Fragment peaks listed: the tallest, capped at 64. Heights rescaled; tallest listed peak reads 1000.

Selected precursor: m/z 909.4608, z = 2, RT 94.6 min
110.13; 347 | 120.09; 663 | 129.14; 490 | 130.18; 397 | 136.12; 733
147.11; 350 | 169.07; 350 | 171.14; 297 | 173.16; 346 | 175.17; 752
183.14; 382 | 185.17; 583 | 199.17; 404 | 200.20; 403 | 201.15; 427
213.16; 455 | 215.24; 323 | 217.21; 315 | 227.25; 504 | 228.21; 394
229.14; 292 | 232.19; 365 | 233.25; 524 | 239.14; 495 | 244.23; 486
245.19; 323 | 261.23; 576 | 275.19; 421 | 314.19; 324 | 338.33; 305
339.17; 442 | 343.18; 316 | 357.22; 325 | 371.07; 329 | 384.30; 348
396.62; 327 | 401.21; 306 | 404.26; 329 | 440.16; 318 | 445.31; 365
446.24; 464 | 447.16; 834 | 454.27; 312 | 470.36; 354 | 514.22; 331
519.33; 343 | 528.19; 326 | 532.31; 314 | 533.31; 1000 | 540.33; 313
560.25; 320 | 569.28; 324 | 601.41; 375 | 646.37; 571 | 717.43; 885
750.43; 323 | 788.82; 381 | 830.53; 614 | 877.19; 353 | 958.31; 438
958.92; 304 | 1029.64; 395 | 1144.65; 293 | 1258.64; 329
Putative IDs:
- [-17.0265]-QYDGLNDAQIALSTIGR - secure
Chemical formula: C78H124N22O28 | Monoisotopic mass: 1816.8955 Da | Precursor mass error: +6.3 ppm | Intensity explained: 30% | Backbone bonds with an ion: 12 of 16 | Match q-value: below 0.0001 | Residues whose order the peaks leave open: Q1-Y2, D3-G4, A8-Q9, T14-I15
Assigned peaks:
y1 +R	175.17
y2 +G	232.19
y4 +TI	446.24
y5 +S	533.31
y6 +L	646.37
y7 +A	717.43
y8 +I	830.53
y10 +AQ	1029.64
y11 +D	1144.65
y12 +N	1258.64
b2 +[-17.0265]-QY	275.19
b4 +DG	447.16
b5 +L	560.25
Y immonium	136.12

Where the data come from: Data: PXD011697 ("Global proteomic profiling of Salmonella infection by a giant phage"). Sample origin: Salmonella phage SPN3US. Peptides were produced with trypsin as the protease. The instrument was Orbitrap Fusion Lumos. Expect fragment mass errors of up to 0.5 m/z.